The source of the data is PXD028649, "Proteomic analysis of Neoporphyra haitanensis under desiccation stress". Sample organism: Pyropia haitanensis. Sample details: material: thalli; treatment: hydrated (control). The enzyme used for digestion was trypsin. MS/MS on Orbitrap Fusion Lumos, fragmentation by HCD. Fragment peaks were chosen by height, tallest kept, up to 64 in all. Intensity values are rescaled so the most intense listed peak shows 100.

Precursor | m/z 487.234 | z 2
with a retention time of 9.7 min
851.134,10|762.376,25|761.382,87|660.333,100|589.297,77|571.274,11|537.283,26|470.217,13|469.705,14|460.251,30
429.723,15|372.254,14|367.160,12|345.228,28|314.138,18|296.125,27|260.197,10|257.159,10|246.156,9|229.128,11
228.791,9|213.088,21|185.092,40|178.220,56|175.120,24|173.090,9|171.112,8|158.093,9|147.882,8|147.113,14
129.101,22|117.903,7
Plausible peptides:
  DPTAEDVAR (confidence 0.99)
PTMs: none; Intensity explained: 67%; Bond coverage: 8 of 8; Observed mass: 972.453 Da
Peak assignments: y1-NH3 = 158.09, int. VA = 171.11, y1 = 175.12, a2 = 185.09, b2 = 213.09, y2-NH3 = 229.13, y2 = 246.16, b3-H2O = 296.13, b3 = 314.14, y3 = 345.23, b4-H2O = 367.16, y8²⁺ = 429.72, y4 = 460.25, y5 = 589.30, y6 = 660.33, y7 = 761.38